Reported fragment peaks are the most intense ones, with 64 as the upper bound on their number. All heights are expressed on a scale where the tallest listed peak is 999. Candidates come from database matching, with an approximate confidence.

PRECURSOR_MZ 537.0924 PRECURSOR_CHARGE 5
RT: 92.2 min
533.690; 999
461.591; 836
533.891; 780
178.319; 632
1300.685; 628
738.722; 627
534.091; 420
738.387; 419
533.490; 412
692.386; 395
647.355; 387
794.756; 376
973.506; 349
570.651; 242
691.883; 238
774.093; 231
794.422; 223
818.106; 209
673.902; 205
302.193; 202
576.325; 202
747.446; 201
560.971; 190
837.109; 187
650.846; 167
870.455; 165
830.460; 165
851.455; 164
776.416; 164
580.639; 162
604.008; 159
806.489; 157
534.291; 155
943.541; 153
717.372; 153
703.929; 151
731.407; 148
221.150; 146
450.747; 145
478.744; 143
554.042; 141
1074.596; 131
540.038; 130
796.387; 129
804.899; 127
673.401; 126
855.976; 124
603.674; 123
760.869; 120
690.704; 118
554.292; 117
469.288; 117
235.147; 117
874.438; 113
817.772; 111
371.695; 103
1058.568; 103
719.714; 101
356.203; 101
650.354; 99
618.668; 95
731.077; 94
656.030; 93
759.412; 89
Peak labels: 1074.596 [y9], 647.355 [y17(3+)], 738.387 [y20(3+)], 717.372 [z6], 830.460 [z7], 943.541 [z8], 1058.568 [z9], 691.883 [z12(2+)], 461.591 [z12(3+)], 570.651 [z15(3+)], 603.674 [z16(3+)], 794.422 [z22(3+)], 837.109 [z23(3+)], 356.203 [b3], 469.288 [b4], 235.147 [b4(2+)], 371.695 [b7(2+)], 478.744 [b9(2+)], 650.354 [b18(3+)], 302.193 [c2], 759.412 [c7], 874.438 [c8], 973.506 [c9], 1300.685 [c12], 650.846 [c12(2+)], 870.455 [c16(2+)], 580.639 [c16(3+)], 656.030 [c18(3+)], 731.077 [c20(3+)], 774.093 [c21(3+)], 817.772 [c22(3+)], 851.455 [c23(3+)], 533.490 [precursor-18(5+)], 533.690 [precursor-17(5+)], 533.891 [precursor-17(5+) isotope], 534.091 [precursor-17(5+) 2nd isotope], 534.291 [precursor-17(5+) 3rd isotope], 604.008 [z16(3+) isotope], 692.386 [z12(2+) isotope], 731.407 [c20(3+) isotope], 738.722 [y20(3+) isotope], 794.756 [z22(3+) isotope], 818.106 [c22(3+) isotope]
First choice: RQAIGSEDVIDVRPADLLKPEMTK (very high)
Theoretical neutral mass: 2680.4218 Da
Precursor error: +1.4 ppm
Bond coverage: 16 of 23
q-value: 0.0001
Measured neutral mass: 2680.426 Da
Residues the ladder does not order: G5-E7, I10-V12, R13-A15, K19-P20

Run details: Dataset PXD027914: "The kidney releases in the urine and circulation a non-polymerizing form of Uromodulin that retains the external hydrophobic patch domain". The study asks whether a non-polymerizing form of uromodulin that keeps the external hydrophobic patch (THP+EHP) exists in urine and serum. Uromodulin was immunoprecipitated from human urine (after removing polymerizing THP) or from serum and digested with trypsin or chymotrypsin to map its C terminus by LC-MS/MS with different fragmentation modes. Conditions of this sample: organism: Homo sapiens; method: Orbitrap Fusion Lumos, trypsin digest, EThcD. The enzyme used for digestion was trypsin. Fragmented by EThcD.